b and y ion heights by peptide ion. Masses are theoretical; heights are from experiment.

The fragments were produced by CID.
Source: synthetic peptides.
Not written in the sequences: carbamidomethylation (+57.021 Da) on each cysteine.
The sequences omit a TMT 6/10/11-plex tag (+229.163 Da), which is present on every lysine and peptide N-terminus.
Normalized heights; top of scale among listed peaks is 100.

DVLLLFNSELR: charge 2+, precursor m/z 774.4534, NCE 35
288.203 35 y2
345.197 60 b1
417.246 4 y3
444.266 50 b2
504.278 8 y4
557.350 84 b3
602.358 7 y10²⁺
618.321 18 y5
670.434 100 b4
765.389 49 y6
783.518 65 b5
878.473 51 y7
930.586 30 b6
991.557 57 y8
1044.629 20 b7
1104.641 53 y9
1131.661 8 b8
1203.710 43 y10
1260.704 30 b9
1373.788 12 b10

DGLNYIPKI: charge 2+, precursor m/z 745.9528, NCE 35
345.197 67 b1
402.219 4 b2
431.784 1 y5²⁺
489.360 4 y2
515.303 6 b3
545.347 3 y7²⁺
573.858 3 y8²⁺
586.413 100 y3
629.346 10 b4
680.405 64 b8²⁺
699.497 14 y4
792.409 23 b5
862.560 8 y5
905.493 54 b6
976.603 5 y6
1002.546 1 b7
1089.687 2 y7
1146.708 70 y8

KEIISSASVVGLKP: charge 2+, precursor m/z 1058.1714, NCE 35
473.328 4 y2
586.413 1 y3
587.428 3 b1
637.890 2 b8²⁺
643.434 9 y4
687.424 1 b9²⁺
716.471 4 b2
736.958 1 b10²⁺
742.502 4 y5
765.469 4 b11²⁺
822.011 1 b12²⁺
829.555 5 b3
928.603 2 y7
942.639 6 b4
1000.640 100 b13²⁺
1029.671 2 b5
1116.703 1 b6
1173.704 3 y10
1187.740 2 b7
1274.772 3 b8
1286.788 2 y11
1373.840 3 b9
1399.872 1 y12
1472.909 8 b10
1528.915 2 y13
1529.930 4 b11
1643.014 5 b12